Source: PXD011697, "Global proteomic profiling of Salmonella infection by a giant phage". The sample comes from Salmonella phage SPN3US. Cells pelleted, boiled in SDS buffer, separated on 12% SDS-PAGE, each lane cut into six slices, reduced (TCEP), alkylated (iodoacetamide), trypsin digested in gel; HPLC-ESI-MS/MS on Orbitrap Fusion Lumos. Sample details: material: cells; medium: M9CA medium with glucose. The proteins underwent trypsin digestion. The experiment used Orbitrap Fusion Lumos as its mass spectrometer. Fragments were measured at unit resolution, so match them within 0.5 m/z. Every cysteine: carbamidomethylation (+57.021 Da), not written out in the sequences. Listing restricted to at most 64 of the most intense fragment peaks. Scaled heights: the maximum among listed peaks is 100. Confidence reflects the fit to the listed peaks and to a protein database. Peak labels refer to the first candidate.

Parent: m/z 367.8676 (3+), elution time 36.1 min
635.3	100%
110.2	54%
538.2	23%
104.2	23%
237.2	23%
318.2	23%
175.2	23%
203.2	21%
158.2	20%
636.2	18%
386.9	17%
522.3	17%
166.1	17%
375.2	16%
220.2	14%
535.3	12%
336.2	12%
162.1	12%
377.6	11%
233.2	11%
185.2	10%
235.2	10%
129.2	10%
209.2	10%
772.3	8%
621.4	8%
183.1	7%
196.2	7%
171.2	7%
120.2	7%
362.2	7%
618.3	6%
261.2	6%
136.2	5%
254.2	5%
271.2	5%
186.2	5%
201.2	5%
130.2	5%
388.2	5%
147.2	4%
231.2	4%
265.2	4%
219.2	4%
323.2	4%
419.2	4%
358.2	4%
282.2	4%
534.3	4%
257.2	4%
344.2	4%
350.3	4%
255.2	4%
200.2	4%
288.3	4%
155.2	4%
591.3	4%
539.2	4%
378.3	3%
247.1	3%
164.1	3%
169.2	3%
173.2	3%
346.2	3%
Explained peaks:
- 110.2: immonium H
- 175.2: y1+
- 203.2: a2+
- 231.2: b2+
- 257.2: y2-NH3+
- 318.2: y5++
- 375.2: y3+
- 377.6: y6-H2O++
- 386.9: y6++
- 538.2: y4+
- 539.2: y4+ 13C
- 635.3: y5+
- 636.2: y5+ 13C
- 772.3: y6+
Peptide candidates: {"MVVHPYTVR": 0.99}
Elemental formula: C50H80N14O12S
Theoretical neutral mass: 1100.5801 Da
Mass error: +0.8 ppm
Bond coverage: 6 of 8
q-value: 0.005
Precursor neutral mass: 1100.581 Da